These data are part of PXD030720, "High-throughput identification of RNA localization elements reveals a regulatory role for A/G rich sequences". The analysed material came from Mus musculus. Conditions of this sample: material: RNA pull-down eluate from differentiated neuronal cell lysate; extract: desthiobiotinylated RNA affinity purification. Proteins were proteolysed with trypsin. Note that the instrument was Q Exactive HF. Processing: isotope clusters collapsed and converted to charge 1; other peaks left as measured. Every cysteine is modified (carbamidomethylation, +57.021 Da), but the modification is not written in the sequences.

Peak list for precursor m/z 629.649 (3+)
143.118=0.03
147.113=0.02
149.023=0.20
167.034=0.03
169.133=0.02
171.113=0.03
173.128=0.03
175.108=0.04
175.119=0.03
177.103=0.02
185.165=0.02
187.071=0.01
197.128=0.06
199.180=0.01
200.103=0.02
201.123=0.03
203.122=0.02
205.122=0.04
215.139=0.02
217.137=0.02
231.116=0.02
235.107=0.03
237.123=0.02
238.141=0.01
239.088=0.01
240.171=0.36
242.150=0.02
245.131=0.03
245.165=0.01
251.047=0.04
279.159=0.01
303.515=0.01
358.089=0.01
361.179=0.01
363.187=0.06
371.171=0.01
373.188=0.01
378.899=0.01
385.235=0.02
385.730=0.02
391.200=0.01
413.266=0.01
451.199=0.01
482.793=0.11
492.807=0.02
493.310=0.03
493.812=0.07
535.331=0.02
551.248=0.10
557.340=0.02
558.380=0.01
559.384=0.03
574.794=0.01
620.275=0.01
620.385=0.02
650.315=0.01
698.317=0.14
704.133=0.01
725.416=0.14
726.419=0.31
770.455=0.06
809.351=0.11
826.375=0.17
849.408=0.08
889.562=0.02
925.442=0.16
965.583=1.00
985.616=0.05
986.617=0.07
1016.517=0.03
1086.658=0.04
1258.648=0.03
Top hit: VTQSAYAQIVQFGMSEK
ID confidence: 99%
PTMs: none
Formula: C83H131N21O27S
Theoretical neutral mass: 1885.9244 Da
Cleavages seen: 9 of 16
Protein match: Mitochondrial inner membrane m-AAA protease component AFG3L1 (Afg3l1, Q920A7)
Residues: 645-661
Observed mass: 1885.925 Da
Peak identities: 147.11 y1, 173.13 a2, 201.12 b2, 363.19 y3, 551.25 y5, 574.79 y10-18^2, 650.32 b6, 698.32 y6, 809.35 y7-17, 826.38 y7, 849.41 b8, 925.44 y8